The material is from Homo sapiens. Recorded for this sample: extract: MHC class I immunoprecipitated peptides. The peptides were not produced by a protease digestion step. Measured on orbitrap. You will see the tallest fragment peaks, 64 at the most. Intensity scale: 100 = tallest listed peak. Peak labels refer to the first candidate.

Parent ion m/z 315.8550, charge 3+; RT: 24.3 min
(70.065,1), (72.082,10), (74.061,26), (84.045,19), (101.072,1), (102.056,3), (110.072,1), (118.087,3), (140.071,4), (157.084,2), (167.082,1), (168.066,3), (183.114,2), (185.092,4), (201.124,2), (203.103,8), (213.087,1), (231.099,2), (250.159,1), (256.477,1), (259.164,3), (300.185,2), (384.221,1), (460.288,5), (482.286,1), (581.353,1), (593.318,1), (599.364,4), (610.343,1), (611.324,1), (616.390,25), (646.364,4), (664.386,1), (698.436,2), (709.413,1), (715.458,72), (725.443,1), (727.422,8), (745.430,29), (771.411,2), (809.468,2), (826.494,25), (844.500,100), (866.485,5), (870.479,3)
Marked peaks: y(1) = 118.087, y(4) = 460.288, y(5) = 616.390, y(6) = 715.458, y(7) = 844.500, b(2) = 231.099, y(5)-NH3 = 599.364, y(5)-NH3^2+ = 300.185, y(6)-NH3 = 698.436, y(7)-H2O = 826.494, b(2)-H2O = 213.087, a(1) = 74.061, a(2) = 203.103, V immonium = 72.082, E-H2O immonium = 84.045, E immonium = 102.056
Top hit: TEVRSRVV, probability 0.99
Modifications: none; Error: +3.0 ppm; Bonds covered: 5 of 7; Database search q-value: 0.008; Species: Homo sapiens